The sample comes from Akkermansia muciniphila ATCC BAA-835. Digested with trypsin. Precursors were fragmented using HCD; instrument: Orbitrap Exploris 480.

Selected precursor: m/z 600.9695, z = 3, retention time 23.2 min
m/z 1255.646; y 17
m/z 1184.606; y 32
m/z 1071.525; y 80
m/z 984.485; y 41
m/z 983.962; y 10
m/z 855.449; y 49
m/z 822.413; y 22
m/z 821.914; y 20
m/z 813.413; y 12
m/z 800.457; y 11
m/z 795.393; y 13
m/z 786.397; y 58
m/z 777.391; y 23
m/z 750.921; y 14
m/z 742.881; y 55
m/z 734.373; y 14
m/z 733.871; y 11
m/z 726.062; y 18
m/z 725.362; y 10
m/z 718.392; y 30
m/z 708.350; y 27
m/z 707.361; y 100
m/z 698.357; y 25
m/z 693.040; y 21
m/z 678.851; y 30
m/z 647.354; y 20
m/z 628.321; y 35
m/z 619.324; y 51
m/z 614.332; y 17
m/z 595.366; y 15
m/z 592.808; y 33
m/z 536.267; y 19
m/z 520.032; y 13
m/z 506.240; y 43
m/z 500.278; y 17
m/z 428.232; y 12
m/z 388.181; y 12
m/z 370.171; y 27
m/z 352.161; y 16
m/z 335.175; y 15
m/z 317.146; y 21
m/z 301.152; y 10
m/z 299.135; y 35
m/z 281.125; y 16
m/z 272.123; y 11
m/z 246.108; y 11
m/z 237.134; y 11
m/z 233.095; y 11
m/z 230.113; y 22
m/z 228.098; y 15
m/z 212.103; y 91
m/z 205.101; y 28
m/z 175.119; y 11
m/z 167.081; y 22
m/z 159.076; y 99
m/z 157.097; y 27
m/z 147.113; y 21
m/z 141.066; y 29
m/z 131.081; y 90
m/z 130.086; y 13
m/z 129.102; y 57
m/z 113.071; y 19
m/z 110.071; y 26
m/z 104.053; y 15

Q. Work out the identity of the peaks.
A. 147.113 y1, 335.175 y3, 506.240 y5, 619.324 y6, 718.392 y7, 855.449 y8, 428.232 y8(2+), 984.485 y9, 1071.525 y10, 536.267 y10(2+), 1184.606 y11, 592.808 y11(2+), 1255.646 y12, 628.321 y12(2+), 678.851 y13(2+), 707.361 y14(2+), 742.881 y15(2+), 786.397 y16(2+), 821.914 y17(2+), 159.076 b2, 230.113 b3, 317.146 b4, 388.181 b5, 733.871 b16(2+), 129.102 y1-H2O, 130.086 y1-NH3, 698.357 y14-H2O(2+), 734.373 y15-NH3(2+), 777.391 y16-H2O(2+), 141.066 b2-H2O, 212.103 b3-H2O, 299.135 b4-H2O, 370.171 b5-H2O, 131.081 a2, 228.098 int. SAS-H2O, 237.134 int. HV, 246.108 int. SAS, 301.152 int. AGTA, 104.053 imm M, 110.071 imm H, 822.413 y17(2+) iso1

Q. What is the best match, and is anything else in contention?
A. ASASAGTALSEHVLGNGMK
Confidence: 99%
Other candidates: nothing close

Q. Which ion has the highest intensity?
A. You are looking at y14(2+) at m/z 707.361, which corresponds to the last 14 residues (GTALSEHVLGNGMK), charge 2+.

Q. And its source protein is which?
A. Peptidase M16 domain protein (Amuc_1312, B2URQ1), residues 425 to 443.

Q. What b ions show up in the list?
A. b2, b3, b4, b5 and b16.

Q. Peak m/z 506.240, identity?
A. Peak at m/z 506.240, assigned y5: the last 5 residues (GNGMK), charge 1+.